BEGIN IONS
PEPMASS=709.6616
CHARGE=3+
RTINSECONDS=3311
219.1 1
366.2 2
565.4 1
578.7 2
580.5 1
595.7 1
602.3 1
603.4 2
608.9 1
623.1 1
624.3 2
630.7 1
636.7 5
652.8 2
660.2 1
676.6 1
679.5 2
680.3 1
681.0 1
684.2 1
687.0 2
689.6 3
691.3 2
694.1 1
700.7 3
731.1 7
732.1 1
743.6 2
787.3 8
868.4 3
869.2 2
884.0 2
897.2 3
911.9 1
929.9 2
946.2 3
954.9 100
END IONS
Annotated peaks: y15++ (787.3) | y18++ (954.9) | b17++ (884.0) | y18-H2O++ (946.2)
Proposed sequence: SMN[Deamidated]GYSAGHIETFPESGTIK
Confidence in the match: probable
Calculated mass: 2125.9626 Da | Precursor error: +0.2 ppm | Bonds covered: 3 of 19 | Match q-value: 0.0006 | Measured neutral mass: 2125.963 Da | Residues the ladder does not order: S1-M2, N3-Y5, S6-G17, T18-K20

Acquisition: Protein digestion was performed with trypsin. Setup: Orbitrap Fusion Lumos, CID. Fragments were measured at unit resolution, so match them within 0.5 m/z.